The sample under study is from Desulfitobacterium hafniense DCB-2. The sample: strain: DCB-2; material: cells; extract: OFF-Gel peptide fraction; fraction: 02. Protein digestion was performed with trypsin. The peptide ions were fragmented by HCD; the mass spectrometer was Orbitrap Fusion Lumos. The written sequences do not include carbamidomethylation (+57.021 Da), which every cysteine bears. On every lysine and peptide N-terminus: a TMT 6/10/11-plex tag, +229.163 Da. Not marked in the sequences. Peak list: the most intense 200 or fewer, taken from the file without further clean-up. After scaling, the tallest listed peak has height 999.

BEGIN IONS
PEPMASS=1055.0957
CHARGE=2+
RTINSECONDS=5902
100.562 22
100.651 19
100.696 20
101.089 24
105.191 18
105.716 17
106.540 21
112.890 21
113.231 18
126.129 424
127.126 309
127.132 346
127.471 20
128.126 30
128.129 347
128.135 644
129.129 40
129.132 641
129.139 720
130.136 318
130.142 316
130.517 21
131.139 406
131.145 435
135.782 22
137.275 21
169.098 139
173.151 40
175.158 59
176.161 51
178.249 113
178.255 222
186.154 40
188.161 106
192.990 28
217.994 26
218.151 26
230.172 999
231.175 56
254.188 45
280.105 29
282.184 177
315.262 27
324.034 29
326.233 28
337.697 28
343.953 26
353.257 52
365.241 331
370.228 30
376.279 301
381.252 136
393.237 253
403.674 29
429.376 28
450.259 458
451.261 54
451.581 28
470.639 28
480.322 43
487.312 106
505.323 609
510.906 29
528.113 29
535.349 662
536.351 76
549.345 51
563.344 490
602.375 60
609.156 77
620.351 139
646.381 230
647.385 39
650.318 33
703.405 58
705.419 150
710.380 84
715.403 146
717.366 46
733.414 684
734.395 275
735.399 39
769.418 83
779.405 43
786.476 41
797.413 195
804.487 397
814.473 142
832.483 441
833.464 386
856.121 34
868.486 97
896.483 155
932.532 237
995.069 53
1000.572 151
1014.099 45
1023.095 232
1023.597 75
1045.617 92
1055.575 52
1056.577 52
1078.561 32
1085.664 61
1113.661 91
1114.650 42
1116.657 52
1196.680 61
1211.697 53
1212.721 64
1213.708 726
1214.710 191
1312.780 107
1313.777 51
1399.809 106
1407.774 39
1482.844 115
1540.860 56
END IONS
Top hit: YGIM[+15.9949]SVPAIVVNDEK
Est. probability: 99%
Modified residues: oxidation on M4
Molecular formula: C89[13C]8H159N19[15N]2O28S
Calculated mass: 2108.1593 Da
Explained intensity: 83%
Bonds covered: 14 of 14
Taxon: Desulfitobacterium hafniense
Precursor neutral mass: 2108.177 Da
Residues whose order the peaks leave open: none
Marked peaks: 126.13 is reporter ion, 127.13 is reporter ion, 127.13 is reporter ion, 128.13 is reporter ion, 128.13 is reporter ion, 128.14 is reporter ion, 129.13 is reporter ion, 129.13 is reporter ion, 129.14 is reporter ion, 130.14 is reporter ion, 130.14 is reporter ion, 131.14 is reporter ion, 131.15 is reporter ion, 169.10 is internal PA, 230.17 is whole tag, 231.18 is whole tag M+1, 282.18 is internal PAI, 365.24 is a(1), 376.28 is y(1), 381.25 is internal VPAI, 393.24 is b(1), 450.26 is b(2), 451.26 is b(2) M+1, 480.32 is internal PAIVV, 487.31 is y(2)-H2O, 505.32 is y(2), 535.35 is a(3), 536.35 is a(3) M+1, 563.34 is b(3), 620.35 is y(3), 646.38 is b(4)-CH4SO, 647.39 is b(4)-CH4SO M+1, 710.38 is b(4), 717.37 is y(4)-NH3, 733.41 is b(5)-CH4SO, 734.40 is y(4), 735.40 is y(4) M+1, 769.42 is a(5), 779.41 is b(5)-H2O, 797.41 is b(5), 832.48 is b(6)-CH4SO, 833.46 is y(5), 868.49 is a(6), 896.48 is b(6), 932.53 is y(6), 1000.57 is b(8)-CH4SO, 1023.10 is precursor-CH4SO++, 1023.60 is precursor-CH4SO++ M+1, 1045.62 is y(7), 1113.66 is b(9)-CH4SO, 1116.66 is y(8), 1196.68 is y(9)-NH3, 1213.71 is y(9), 1214.71 is y(9) M+1, 1312.78 is y(10), 1313.78 is y(10) M+1, 1399.81 is y(11), 1482.84 is y(12)-CH4SO